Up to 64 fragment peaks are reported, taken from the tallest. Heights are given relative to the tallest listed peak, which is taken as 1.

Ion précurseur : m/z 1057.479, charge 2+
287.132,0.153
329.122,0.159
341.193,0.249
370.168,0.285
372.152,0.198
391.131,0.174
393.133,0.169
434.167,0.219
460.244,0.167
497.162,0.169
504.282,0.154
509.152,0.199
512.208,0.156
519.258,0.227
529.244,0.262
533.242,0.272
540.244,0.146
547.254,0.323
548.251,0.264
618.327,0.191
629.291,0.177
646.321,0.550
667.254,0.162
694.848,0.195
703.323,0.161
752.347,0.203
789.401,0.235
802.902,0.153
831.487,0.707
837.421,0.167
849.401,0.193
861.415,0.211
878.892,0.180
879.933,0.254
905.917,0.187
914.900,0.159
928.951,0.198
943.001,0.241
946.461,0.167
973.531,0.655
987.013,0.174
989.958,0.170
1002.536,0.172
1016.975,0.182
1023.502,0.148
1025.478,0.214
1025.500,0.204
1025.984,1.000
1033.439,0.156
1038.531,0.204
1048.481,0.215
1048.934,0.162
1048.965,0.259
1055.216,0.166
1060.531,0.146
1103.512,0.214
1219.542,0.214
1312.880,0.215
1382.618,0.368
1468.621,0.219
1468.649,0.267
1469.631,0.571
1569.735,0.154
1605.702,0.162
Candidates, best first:
#1 ASQM[+15.9949]IVSYDEHDVNNTFK | 0.90
Mods: oxidation on M4
Chemical formula: C90H136N24O33S
Monoisotopic mass: 2112.9422 Da
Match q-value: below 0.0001
Source protein: Rap1 GTPase-activating protein 2 (Rap1gap2, Q5SVL6)
Residues: 225-242
Organism: Mus musculus
Measured neutral mass: 2112.943 Da
Identified fragments: y7 837.421; y9 1103.512; y12 1468.621; b3 287.132; b4 434.167; b5 547.254; b6 646.321; b14 1605.702; y15-NH3^2+ 905.917; b5-H2O 529.244; b6-NH3 629.291; a5 519.258; a6 618.327; precursor-CH4SO^2+ 1025.478; precursor-H2O^2+ 1048.481; precursor-NH3^2+ 1048.965; int. DEHD 497.162

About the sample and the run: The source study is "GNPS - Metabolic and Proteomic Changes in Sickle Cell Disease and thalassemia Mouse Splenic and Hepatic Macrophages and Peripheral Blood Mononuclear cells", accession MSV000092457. Taxon: Mus musculus. The study asks how macrophage metabolism and proteome are reprogrammed in two mouse models of beta-globin disorders: Berkeley sickle cell mice (Berk-ss) and beta-thalassemia mice (Hbbth3/+). Both are compared with background C57BL6/J mice. Spleen macrophages, liver macrophages and peripheral blood mononuclear cells were profiled by metabolomics and proteomics. Recorded for this sample: material: spleen macrophages; health: beta-thalassemia; genotype: Hbbth3/+ (heterozygous beta1/beta2 globin deletion). Digestion protease: trypsin. MS instrument: timsTOF Pro 2.